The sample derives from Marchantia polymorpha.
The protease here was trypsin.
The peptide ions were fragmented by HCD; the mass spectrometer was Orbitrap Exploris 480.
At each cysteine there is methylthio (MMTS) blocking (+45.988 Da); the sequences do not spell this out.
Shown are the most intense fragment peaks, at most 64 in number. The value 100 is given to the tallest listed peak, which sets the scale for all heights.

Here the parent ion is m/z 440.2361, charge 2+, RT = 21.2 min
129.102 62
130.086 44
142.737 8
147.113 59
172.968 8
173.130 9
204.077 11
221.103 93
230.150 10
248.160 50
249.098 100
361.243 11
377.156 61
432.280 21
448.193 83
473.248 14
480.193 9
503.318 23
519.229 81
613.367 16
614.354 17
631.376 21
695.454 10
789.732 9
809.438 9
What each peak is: 147.113 (y1), 248.160 (y2), 361.243 (y3), 432.280 (y4), 503.318 (y5), 631.376 (y6), 249.098 (b2), 377.156 (b3), 448.193 (b4), 519.229 (b5), 129.102 (y1-H2O), 130.086 (y1-NH3), 230.150 (y2-H2O), 613.367 (y6-H2O), 614.354 (y6-NH3), 221.103 (a2)
Likeliest peptide: [-17.0265]-QHQAALTK (0.99)
PTMs: cyclisation to pyroglutamate on the N-terminus
Formula: C38H62N12O12
Monoisotopic mass: 878.4610 Da
Precursor error: -3.8 ppm
Intensity explained: 90%
Observed mass: 878.458 Da